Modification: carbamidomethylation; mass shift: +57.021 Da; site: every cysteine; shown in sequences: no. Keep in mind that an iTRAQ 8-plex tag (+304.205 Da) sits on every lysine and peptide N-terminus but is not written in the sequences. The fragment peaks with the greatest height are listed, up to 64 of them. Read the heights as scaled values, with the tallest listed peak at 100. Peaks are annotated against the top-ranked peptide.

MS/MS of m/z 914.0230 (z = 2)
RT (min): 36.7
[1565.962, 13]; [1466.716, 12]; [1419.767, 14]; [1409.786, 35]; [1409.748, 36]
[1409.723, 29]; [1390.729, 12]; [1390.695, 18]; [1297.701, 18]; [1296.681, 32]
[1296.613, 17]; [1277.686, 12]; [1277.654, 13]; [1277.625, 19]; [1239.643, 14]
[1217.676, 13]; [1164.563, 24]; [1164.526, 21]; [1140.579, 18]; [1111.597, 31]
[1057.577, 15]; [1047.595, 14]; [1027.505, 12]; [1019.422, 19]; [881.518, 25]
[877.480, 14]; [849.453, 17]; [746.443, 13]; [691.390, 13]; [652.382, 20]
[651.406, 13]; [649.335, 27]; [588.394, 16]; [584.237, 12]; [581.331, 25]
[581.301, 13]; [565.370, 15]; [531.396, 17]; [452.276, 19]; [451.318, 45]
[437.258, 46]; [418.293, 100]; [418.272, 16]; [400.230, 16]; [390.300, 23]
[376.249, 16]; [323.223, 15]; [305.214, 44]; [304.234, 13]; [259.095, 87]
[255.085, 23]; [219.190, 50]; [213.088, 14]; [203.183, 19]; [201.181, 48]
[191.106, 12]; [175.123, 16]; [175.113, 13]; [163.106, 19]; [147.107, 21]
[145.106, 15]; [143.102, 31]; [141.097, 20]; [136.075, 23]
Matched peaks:
ion	m/z
y1 +R	175.123
y3 +YV	437.258
y5 +PD	649.335
y7 +SI	849.453
y9 +QY	1140.579
y10 +V	1239.643
y11 +G	1296.681
y12 +I	1409.748
b1 +I	418.293
b3 +IG	588.394
a1	390.300
imm(Y)	136.075
whole tag	305.214
Sequence: IIGVQYSIPDYVR (99%)
Chemical formula: C78[13C]7H135N20[15N]O23 | Calculated mass: 1826.0245 Da | Precursor mass error: +3.8 ppm | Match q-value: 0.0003 | Measured neutral mass: 1826.031 Da

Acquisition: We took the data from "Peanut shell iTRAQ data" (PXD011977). This one is from Arachis hypogaea. Conditions of this sample: run type: fraction series; material: shell; extract: high-pH reversed-phase peptide fraction; itraq channels: mixed treatment conditions. The digesting enzyme was trypsin. Instrument | TripleTOF 5600.